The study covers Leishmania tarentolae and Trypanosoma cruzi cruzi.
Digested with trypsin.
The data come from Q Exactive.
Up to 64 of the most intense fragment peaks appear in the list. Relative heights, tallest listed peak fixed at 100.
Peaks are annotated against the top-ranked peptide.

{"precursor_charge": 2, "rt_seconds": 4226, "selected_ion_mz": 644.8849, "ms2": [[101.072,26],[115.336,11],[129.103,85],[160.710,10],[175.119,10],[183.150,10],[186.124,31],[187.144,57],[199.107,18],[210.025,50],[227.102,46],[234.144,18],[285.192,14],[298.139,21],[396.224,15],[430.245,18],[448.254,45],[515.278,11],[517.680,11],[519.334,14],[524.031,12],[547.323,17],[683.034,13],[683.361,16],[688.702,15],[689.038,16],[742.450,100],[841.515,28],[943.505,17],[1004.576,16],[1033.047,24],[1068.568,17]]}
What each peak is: 234.144 (y2), 742.450 (y7), 841.515 (y8), 1004.576 (y9), 285.192 (b3), 448.254 (b4), 547.323 (b5), 515.278 (y5-NH3), 430.245 (b4-H2O), 129.103 (a2), 186.124 (GK internal), 396.224 (PLAN internal)
First choice: VGKYVPLANISK
Chance of being right: 90%
Modifications: none | Molecular formula: C60H101N15O16 | Precursor mass error: +0.1 ppm | Explained intensity: 49% | Bond coverage: 4 of 11 | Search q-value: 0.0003